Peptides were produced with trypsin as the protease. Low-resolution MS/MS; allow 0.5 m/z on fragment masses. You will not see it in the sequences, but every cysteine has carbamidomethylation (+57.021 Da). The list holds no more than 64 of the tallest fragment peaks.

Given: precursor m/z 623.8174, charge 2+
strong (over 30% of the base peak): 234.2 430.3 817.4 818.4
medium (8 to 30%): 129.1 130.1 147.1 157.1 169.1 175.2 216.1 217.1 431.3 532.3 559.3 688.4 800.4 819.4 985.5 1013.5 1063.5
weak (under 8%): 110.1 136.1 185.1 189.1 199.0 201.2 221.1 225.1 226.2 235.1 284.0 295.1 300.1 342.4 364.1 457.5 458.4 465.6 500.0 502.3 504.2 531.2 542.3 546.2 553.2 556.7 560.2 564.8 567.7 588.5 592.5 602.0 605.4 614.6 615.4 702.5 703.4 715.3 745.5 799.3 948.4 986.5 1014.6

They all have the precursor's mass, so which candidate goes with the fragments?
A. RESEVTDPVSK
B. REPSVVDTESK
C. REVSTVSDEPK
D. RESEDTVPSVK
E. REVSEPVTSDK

Candidate A: RESEVTDPVSK.

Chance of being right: 99%
Peak assignments: y1 147.1; y2 234.2; y4 430.3; y7 745.5; b4 502.3; b6 702.5; b7 817.4; b9 1013.5; y2-H2O 216.1; b7-H2O 799.3; b7-NH3 800.4; a9 985.5; a1 or y1-H2O 129.1; y4 M+1 431.3; b7 M+1 818.4; b9 M+1 1014.6